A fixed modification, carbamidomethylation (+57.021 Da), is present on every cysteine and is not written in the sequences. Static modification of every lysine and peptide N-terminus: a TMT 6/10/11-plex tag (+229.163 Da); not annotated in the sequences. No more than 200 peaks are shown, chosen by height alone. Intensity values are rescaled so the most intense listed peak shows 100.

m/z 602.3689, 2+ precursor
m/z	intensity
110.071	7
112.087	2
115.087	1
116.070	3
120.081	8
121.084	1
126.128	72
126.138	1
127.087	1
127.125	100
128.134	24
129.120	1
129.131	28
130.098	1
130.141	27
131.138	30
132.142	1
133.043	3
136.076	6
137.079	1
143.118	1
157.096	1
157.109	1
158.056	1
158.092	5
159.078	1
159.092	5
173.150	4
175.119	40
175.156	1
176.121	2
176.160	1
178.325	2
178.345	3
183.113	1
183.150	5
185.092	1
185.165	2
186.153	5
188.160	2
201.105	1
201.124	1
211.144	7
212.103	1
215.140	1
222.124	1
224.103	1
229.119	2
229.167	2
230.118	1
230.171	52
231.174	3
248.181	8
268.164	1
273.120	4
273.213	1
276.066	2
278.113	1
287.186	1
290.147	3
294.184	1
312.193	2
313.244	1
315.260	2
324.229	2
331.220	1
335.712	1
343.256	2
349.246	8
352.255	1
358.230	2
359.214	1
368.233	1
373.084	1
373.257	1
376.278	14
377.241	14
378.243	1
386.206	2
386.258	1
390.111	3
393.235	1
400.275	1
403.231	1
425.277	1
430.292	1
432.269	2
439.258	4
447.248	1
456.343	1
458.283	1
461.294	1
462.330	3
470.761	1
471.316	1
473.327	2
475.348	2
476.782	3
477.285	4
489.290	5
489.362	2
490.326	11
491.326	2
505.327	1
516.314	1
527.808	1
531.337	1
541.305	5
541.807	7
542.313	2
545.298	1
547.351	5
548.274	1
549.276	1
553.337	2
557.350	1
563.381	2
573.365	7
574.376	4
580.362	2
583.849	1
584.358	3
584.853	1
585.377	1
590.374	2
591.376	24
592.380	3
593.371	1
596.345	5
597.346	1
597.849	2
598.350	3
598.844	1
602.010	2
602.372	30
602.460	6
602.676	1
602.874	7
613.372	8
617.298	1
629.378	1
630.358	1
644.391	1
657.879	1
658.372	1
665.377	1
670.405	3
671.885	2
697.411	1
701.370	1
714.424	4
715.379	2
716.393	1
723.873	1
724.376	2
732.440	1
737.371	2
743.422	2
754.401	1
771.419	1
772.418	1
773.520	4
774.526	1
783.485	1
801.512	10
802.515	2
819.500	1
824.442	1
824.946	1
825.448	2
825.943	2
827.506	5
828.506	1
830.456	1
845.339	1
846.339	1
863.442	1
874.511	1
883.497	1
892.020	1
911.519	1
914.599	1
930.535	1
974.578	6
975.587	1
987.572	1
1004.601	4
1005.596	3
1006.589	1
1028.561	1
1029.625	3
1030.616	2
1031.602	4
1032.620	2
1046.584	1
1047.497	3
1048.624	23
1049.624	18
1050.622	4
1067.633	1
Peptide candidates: {"FLTPLIDR": "near certain"}
Chemical formula: C54[13C]4H95N12[15N]O14; Calculated monoisotopic mass: 1202.7226 Da; Matched intensity: 63%; Cleavages seen: 7 of 7; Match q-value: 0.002; Protein match: Myosin-binding protein C, fast-type (MYBPC2, Q14324); Position in protein: 1050-1057; Measured neutral mass: 1202.723 Da; Order not fixed by the main ion series: none
Matched peaks: immonium R-NH3 112.087, immonium F 120.081, immonium F isotope 121.084, reporter ion 126.128, reporter ion 127.125, reporter ion 128.134, reporter ion 129.131, reporter ion 130.141, reporter ion 131.138, reporter ion isotope 132.142, y1-H2O+ 157.109, y1-NH3+ 158.092, y1+ 175.119, y1+ isotope 176.121, tag ion 230.171, tag ion isotope 231.174, y2-NH3+ 273.120, y2+ 290.147, internal LTP-H2O 294.184, internal LTP 312.193, internal PLI 324.229, a1+ 349.246, b1+ 377.241, b1+ isotope 378.243, y3-NH3+ 386.206, y3+ 403.231, internal LTPL 425.277, internal PLID 439.258, a2+ 462.330, b2+ 490.326, b2+ isotope 491.326, y4+ 516.314, a3+ 563.381, b3-H2O+ 573.365, b3+ 591.376, b3+ isotope 592.380, precursor-H2O++ 593.371, y5-NH3+ 596.345, y5-NH3+ isotope 597.346, precursor++ 602.372, precursor++ isotope 602.874, y5+ 613.372, y6+ 714.424, a5+ 773.520, a5+ isotope 774.526, b5+ 801.512, b5+ isotope 802.515, y7+ 827.506, y7+ isotope 828.506, b6+ 914.599, b7+ 1029.625

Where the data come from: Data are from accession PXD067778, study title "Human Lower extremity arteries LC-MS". The material is from Homo sapiens. Sample conditions: material: lower extremity artery. Peptides were generated by digestion with trypsin. Mass spectrometer TripleTOF 5600, fragmentation HCD.